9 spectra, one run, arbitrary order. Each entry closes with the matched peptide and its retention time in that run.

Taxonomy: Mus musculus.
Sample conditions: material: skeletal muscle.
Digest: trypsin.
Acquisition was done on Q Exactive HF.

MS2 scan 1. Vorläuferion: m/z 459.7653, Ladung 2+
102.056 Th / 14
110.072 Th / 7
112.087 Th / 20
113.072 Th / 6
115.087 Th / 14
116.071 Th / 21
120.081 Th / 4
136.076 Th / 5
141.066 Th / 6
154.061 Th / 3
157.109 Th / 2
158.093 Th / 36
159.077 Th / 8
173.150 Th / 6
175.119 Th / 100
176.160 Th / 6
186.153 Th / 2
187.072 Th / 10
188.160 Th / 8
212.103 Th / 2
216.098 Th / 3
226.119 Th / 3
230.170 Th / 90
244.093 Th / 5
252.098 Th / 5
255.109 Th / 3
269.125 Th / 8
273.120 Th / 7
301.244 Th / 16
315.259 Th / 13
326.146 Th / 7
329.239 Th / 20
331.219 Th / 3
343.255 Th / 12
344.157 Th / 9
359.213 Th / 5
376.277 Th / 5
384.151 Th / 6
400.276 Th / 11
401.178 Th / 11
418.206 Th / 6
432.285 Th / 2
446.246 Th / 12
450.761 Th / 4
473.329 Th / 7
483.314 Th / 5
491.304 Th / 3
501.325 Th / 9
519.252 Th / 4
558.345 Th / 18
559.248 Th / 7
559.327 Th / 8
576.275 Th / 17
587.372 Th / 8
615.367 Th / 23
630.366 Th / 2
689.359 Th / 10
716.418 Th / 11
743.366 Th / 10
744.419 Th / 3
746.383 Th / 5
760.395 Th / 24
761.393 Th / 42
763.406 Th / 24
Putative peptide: (tmt)-LGTGGER - 99%
Peak labels: y1 = 175.119, y4 = 418.206, y5 = 519.252, y6 = 576.275, b1 = 343.255, b2 = 400.276, b3 = 501.325, b4 = 558.345, b5 = 615.367, y1-H2O = 157.109, y1-NH3 = 158.093, y3-NH3 = 344.157, y4-NH3 = 401.178, y6-NH3 = 559.248, b3-H2O = 483.314, a1 = 315.259, a3 = 473.329, a5 = 587.372, parent-H2O++ = 450.761, int(GTG) = 216.098, int(GGE) = 244.093, int(GTGG) = 273.120, E immonium = 102.056, R-NH3 immonium = 112.087, whole tag = 230.170
Recorded at 20.3 min

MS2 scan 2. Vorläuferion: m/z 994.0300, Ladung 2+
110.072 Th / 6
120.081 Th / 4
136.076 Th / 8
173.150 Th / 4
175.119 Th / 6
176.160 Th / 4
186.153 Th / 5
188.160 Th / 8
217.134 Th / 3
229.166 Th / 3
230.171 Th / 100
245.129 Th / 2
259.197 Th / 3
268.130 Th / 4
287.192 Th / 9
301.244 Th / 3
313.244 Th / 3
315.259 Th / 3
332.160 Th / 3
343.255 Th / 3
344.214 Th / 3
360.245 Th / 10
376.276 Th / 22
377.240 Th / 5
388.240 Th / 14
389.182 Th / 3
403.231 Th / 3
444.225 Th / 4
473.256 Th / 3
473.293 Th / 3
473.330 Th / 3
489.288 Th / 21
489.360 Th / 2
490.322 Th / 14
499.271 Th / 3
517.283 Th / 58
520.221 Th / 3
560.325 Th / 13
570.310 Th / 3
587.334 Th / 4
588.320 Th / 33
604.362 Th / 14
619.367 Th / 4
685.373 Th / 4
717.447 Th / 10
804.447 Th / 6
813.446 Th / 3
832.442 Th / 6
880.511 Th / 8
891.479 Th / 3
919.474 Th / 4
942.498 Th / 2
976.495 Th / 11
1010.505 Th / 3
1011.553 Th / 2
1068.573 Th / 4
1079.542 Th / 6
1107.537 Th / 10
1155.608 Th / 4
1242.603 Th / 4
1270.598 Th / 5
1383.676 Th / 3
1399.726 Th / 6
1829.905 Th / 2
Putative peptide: (tmt)-GTEAPFSGMYLNNK(tmt) - 99%
Peak labels: y1 = 376.276, y2 = 490.322, y3 = 604.362, y4 = 717.447, y5 = 880.511, y6 = 1011.553, y7 = 1068.573, y8 = 1155.608, y10 = 1399.726, b1 = 287.192, b2 = 388.240, b3 = 517.283, b4 = 588.320, b5 = 685.373, b6 = 832.442, b7 = 919.474, b8 = 976.495, b9 = 1107.537, b10 = 1270.598, b11 = 1383.676, y2-NH3 = 473.293, y3-NH3 = 587.334, b3-H2O = 499.271, b4-H2O = 570.310, a1 = 259.197, a2 = 360.245, a3 = 489.288, a4 = 560.325, a6 = 804.447, a7 = 891.479, a9 = 1079.542, a10 = 1242.603, int(PF-CO) = 217.134, int(PF) = 245.129, int(PFS) = 332.160, int(PFSG) = 389.182, int(PFSGM) = 520.221, F immonium = 120.081, Y immonium = 136.076, whole tag = 230.171
Recorded at 59.6 min

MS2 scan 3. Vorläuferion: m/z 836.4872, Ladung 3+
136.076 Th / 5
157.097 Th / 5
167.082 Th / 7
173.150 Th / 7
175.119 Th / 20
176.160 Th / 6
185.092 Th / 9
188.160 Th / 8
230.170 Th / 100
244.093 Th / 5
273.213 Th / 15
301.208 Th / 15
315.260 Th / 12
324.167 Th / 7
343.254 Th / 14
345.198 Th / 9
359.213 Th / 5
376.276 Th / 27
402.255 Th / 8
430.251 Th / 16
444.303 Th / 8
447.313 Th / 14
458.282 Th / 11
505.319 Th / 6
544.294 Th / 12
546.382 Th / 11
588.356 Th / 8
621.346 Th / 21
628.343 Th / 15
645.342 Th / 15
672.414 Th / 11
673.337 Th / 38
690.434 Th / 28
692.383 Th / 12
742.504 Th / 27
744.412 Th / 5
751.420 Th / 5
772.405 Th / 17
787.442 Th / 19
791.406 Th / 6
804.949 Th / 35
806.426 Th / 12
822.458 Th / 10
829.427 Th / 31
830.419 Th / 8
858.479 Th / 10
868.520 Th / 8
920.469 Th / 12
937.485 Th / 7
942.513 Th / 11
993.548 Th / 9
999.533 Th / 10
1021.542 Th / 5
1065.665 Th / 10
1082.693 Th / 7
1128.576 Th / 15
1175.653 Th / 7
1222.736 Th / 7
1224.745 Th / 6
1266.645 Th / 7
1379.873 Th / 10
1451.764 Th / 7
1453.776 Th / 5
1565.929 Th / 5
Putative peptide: (tmt)-AENEVGIGEPSLPSRPVVAK(tmt) - 90%
Peak labels: y1 = 376.276, y2 = 447.313, y3 = 546.382, y5 = 742.504, y8 = 1082.693, y11++ = 690.434, y13 = 1565.929, y15++ = 868.520, b1 = 301.208, b2 = 430.251, b3 = 544.294, b4 = 673.337, b5 = 772.405, b6 = 829.427, b7 = 942.513, b8 = 999.533, b9 = 1128.576, y8-NH3 = 1065.665, a1 = 273.213, a2 = 402.255, a4 = 645.342, a5 = 744.412, whole tag = 230.170
Recorded at 56.7 min

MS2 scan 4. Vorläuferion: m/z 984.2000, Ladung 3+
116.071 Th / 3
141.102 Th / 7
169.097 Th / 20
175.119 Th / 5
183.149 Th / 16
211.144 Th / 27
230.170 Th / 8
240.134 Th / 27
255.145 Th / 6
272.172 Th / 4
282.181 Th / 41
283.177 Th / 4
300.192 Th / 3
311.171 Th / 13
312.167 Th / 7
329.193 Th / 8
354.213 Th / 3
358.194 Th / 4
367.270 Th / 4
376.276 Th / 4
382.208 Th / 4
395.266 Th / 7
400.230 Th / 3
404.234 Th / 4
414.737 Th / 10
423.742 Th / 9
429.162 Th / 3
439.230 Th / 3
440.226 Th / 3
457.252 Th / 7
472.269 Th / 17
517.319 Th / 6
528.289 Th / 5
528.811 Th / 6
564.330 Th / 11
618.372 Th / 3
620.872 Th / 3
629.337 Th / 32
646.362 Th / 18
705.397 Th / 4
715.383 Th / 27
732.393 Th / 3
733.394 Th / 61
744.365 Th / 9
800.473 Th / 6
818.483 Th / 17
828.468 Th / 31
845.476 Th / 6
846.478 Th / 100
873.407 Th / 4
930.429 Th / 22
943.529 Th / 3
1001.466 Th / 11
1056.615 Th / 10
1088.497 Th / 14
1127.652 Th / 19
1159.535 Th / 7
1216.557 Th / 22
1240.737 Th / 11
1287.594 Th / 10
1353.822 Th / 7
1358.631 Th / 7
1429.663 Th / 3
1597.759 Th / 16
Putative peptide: (tmt)-SSLESIPLALLPAAAAGASAGEDTAGAGPR - 99%
Peak labels: y1 = 175.119, y2 = 272.172, y3 = 329.193, y4 = 400.230, y5 = 457.252, y6 = 528.289, y7 = 629.337, y8 = 744.365, y9 = 873.407, y10 = 930.429, y11 = 1001.466, y12 = 1088.497, y13 = 1159.535, y14 = 1216.557, y15 = 1287.594, y16 = 1358.631, y17 = 1429.663, y19 = 1597.759, b2 = 404.234, b3 = 517.319, b4 = 646.362, b5 = 733.394, b6 = 846.478, b7 = 943.529, b8 = 1056.615, b9 = 1127.652, b10 = 1240.737, b11 = 1353.822, y2-NH3 = 255.145, y3-NH3 = 312.167, y5-NH3 = 440.226, b5-H2O = 715.383, b6-H2O = 828.468, a5 = 705.397, a6 = 818.483, int(PA-CO) = 141.102, int(PA) = 169.097, int(IP-CO) = 183.149, int(IP) = 211.144, int(PAA) = 240.134, int(PLA) = 282.181, int(PAAA) = 311.171, int(PAAAA) = 382.208, int(IPLA) = 395.266, int(PAAAAG) = 439.230, whole tag = 230.170
Recorded at 90.4 min

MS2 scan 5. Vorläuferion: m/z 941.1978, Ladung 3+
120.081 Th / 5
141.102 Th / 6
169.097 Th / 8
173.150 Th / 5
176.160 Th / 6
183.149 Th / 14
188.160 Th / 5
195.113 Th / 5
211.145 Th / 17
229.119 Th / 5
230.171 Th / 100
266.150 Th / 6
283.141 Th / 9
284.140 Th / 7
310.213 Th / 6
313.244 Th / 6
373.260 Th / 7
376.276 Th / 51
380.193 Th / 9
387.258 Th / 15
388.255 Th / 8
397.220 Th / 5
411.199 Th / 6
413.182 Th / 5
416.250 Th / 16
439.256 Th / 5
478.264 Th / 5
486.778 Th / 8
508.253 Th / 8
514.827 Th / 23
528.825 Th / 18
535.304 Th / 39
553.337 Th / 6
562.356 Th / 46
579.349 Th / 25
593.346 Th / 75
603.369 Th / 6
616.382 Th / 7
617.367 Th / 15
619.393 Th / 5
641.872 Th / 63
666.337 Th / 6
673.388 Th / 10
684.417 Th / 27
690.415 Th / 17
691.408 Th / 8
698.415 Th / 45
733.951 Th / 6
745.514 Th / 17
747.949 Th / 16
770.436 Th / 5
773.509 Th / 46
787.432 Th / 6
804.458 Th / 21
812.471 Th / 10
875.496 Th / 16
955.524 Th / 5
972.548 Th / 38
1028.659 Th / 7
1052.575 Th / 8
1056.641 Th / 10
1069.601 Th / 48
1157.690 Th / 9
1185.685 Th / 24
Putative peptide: (tmt)-WK(tmt)PWEPLVEEPPANQWK(tmt) - 99%
Peak labels: y1 = 376.276, y2 = 562.356, y3 = 690.415, y4 = 804.458, y5 = 875.496, y6 = 972.548, y6++ = 486.778, y7 = 1069.601, y7++ = 535.304, b1 = 416.250, b2 = 773.509, b2++ = 387.258, b4 = 1056.641, b4++ = 528.825, b5 = 1185.685, b5++ = 593.346, b6++ = 641.872, b7++ = 698.415, b8++ = 747.949, b9++ = 812.471, y3-NH3 = 673.388, y4-NH3 = 787.432, y6-NH3 = 955.524, y6-NH3++ = 478.264, y7-NH3 = 1052.575, a1 = 388.255, a2 = 745.514, a5 = 1157.690, int(PA-CO) = 141.102, int(PA) = 169.097, int(PL-CO) = 183.149, int(PP) = 195.113, int(PL) = 211.145, int(VE) = 229.119, int(PPA) = 266.150, int(PAN) = 283.141, int(PW) = 284.140, int(PLV) = 310.213, int(PPAN) = 380.193, int(PANQ) = 411.199, int(PWE) = 413.182, int(EPLV) = 439.256, int(PPANQ) = 508.253, int(K(tmt)PWE) = 770.436, whole tag = 230.171
Recorded at 77.1 min

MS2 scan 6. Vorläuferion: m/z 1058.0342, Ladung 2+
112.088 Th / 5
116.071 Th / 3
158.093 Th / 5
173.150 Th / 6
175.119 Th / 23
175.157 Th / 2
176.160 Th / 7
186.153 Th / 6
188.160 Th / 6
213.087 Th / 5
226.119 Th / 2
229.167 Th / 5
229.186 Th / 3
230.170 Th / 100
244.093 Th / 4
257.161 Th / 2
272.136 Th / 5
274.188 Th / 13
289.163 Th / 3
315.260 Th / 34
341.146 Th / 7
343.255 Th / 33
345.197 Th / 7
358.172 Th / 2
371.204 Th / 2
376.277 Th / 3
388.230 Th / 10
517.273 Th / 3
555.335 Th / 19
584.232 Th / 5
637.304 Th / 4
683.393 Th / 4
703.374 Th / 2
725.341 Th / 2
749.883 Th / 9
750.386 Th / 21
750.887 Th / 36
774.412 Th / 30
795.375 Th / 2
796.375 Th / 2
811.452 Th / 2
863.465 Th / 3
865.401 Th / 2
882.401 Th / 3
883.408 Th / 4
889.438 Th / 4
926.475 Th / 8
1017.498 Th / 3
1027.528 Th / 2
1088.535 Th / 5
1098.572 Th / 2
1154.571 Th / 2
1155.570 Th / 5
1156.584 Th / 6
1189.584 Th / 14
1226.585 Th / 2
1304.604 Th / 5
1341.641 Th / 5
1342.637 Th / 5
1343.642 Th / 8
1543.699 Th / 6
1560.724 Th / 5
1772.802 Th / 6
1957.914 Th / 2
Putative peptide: (tmt)-LPDQQDTAQDASVEVNR - 99%
Peak labels: y1 = 175.119, y2 = 289.163, y3 = 388.230, y4 = 517.273, y6 = 703.374, y7 = 774.412, y8 = 889.438, y9 = 1017.498, y10 = 1088.535, y11 = 1189.584, y12 = 1304.604, y14 = 1560.724, y16 = 1772.802, b1 = 343.255, b3 = 555.335, b4 = 683.393, b5 = 811.452, b6 = 926.475, b7 = 1027.528, b8 = 1098.572, b10 = 1341.641, y1-NH3 = 158.093, y2-NH3 = 272.136, y3-NH3 = 371.204, y14-NH3 = 1543.699, a1 = 315.260, int(PD) = 213.087, int(DQ) = 244.093, int(PDQ) = 341.146, int(PDQQD) = 584.232, R-NH3 immonium = 112.088, whole tag = 230.170, b10 M+1 = 1342.637, b10 M+2 = 1343.642
Recorded at 41.2 min

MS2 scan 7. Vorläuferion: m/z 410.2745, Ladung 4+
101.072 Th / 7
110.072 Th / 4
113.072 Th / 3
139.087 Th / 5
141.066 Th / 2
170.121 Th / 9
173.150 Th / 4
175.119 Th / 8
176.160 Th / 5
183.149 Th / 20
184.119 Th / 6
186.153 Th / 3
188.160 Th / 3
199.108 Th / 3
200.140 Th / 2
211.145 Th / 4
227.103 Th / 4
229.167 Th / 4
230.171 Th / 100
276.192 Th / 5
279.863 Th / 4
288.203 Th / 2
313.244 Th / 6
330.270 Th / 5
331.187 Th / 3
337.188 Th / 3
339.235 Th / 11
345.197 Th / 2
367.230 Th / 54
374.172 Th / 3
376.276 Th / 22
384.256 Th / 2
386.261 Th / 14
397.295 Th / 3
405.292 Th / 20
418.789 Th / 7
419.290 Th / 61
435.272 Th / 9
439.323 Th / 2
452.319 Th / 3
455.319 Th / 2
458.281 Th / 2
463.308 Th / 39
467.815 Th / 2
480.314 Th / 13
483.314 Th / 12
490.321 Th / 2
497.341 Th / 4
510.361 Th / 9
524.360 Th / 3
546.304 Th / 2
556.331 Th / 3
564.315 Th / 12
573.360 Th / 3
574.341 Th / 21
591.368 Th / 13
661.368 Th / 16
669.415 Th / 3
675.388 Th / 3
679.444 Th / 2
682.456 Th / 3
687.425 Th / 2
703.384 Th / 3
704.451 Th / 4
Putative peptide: (tmt)-HLK(tmt)PLQSK(tmt) - 99%
Peak labels: y1 = 376.276, y2 = 463.308, y3 = 591.368, y4 = 704.451, b1 = 367.230, b1++ = 184.119, b2 = 480.314, b3++ = 419.290, b3+++ = 279.863, b4++ = 467.815, b5++ = 524.360, y3-H2O = 573.360, y3-NH3 = 574.341, y4-NH3 = 687.425, a1 = 339.235, a2 = 452.319, int(PL-CO) = 183.149, int(PL) = 211.145, int(K(tmt)P) = 455.319, Q immonium = 101.072, H immonium = 110.072, whole tag = 230.171
Recorded at 33.7 min

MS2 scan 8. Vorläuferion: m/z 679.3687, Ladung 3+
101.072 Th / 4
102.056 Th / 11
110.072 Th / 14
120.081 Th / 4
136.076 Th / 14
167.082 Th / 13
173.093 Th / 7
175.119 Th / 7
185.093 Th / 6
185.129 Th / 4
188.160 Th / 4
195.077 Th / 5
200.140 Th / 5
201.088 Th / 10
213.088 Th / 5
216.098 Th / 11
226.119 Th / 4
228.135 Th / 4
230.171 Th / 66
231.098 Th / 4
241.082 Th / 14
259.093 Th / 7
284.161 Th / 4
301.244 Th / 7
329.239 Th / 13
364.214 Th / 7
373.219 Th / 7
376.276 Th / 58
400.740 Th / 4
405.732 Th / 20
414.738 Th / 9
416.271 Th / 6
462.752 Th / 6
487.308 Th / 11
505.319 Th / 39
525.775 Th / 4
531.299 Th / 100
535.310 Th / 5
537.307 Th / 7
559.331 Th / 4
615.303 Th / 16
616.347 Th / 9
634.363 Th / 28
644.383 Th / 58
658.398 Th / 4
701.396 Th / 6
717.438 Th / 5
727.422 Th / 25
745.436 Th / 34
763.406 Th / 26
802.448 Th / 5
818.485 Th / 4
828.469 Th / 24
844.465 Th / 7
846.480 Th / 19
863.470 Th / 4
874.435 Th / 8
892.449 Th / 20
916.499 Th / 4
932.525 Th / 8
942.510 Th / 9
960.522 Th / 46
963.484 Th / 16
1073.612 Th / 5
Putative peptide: (tmt)-VSDLTTNLAEEEEK(tmt) - 99%
Peak labels: y1 = 376.276, y2 = 505.319, y3 = 634.363, y4 = 763.406, y5 = 892.449, y6 = 963.484, b1 = 329.239, b2 = 416.271, b3 = 531.299, b4 = 644.383, b5 = 745.436, b6 = 846.480, b7 = 960.522, b8 = 1073.612, y2-H2O = 487.308, y3-H2O = 616.347, y5-H2O = 874.435, b5-H2O = 727.422, b6-H2O = 828.469, b7-H2O = 942.510, a1 = 301.244, a5 = 717.438, a6 = 818.485, a7 = 932.525, int(AE-CO) = 173.093, int(LA) = 185.129, int(NL-CO) = 200.140, int(AE) = 201.088, int(TN) = 216.098, int(NL) = 228.135, int(EE-CO) = 231.098, int(EE-H2O) = 241.082, int(EE) = 259.093, E immonium = 102.056, whole tag = 230.171
Recorded at 58.6 min

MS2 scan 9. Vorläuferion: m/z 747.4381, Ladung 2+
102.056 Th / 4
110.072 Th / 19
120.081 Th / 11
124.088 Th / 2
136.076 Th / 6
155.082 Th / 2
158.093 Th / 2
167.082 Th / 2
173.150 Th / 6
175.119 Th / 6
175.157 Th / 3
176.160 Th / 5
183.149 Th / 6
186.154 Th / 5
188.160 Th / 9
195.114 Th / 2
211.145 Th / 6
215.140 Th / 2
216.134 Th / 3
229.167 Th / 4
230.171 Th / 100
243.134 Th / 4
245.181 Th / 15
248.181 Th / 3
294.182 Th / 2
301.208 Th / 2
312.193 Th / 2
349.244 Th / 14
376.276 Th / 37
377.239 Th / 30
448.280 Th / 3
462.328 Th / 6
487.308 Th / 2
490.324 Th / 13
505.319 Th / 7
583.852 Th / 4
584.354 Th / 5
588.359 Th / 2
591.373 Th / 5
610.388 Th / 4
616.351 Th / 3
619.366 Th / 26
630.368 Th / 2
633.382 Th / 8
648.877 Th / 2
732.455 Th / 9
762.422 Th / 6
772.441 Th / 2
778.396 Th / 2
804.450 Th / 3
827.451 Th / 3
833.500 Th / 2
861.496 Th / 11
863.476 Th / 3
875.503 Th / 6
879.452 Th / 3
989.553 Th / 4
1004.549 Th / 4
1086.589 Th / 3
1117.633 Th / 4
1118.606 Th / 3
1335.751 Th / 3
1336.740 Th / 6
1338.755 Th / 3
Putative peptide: (tmt)-FIELEQEK(tmt) - 99%
Peak labels: y1 = 376.276, y2 = 505.319, y3 = 633.382, y4 = 762.422, y5 = 875.503, y6 = 1004.549, y7 = 1117.633, b1 = 377.239, b2 = 490.324, b3 = 619.366, b4 = 732.455, b5 = 861.496, b6 = 989.553, b7 = 1118.606, y2-H2O = 487.308, y3-NH3 = 616.351, a1 = 349.244, a2 = 462.328, a3 = 591.373, a5 = 833.500, int(IE-CO) = 215.140, int(IE) = 243.134, E immonium = 102.056, F immonium = 120.081, whole tag = 230.171
Recorded at 60.7 min